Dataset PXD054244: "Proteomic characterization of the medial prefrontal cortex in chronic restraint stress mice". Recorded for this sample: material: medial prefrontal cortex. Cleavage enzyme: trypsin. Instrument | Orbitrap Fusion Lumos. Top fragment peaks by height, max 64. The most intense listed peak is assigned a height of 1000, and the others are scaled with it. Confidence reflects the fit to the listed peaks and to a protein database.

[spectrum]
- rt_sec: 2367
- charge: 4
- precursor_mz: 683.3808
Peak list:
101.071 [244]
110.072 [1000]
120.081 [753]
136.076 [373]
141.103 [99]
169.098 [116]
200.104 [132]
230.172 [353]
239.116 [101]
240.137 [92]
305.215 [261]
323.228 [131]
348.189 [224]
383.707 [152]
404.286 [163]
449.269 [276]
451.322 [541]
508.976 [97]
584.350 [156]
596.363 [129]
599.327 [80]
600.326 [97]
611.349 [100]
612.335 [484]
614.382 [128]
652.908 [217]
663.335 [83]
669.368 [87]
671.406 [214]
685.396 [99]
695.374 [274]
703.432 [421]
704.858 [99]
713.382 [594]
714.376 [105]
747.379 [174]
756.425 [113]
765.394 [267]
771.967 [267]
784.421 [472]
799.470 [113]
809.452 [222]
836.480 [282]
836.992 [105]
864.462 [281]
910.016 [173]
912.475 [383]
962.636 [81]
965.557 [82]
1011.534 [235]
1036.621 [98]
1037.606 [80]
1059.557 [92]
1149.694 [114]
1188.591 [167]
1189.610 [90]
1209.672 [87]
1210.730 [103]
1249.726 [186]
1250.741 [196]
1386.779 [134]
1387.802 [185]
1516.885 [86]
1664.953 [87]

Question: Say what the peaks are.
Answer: 101.071 Imm-Q, 110.072 Imm-H, 120.081 Imm-F, 136.076 Imm-Y, 200.104 AQ internal, 239.116 HT internal, 305.215 cleaved tag, 348.189 y3-NH3++, 449.269 b2, 451.322 y1, 596.363 y7++, 611.349 y2, 612.335 b3, 652.908 y8++, 663.335 b9++, 695.374 b4-H2O, 703.432 y9++, 713.382 b4, 756.425 a5, 771.967 y10++, 784.421 b5, 809.452 y4, 836.480 y11++, 910.016 y12++, 912.475 b6, 965.557 y5, 1059.557 b7, 1188.591 b8

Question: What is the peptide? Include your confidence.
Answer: (tmtpro)-GSYTAQFEHTILLRPTC(cam)K(tmtpro)
Chance of being right: 99%

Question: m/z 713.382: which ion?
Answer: Ion: b4. m/z: 713.382. Corresponds to the first 4 residues (GSYT), charge 1+.

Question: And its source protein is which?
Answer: Methionine aminopeptidase 2 (Metap2, O08663), residues 452 to 469.

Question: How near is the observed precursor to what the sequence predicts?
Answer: Calculated m/z 683.3778 implies an error of +4.4 ppm.

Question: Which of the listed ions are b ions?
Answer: b2, b3, b4, b5, b6, b7, b8 and b9.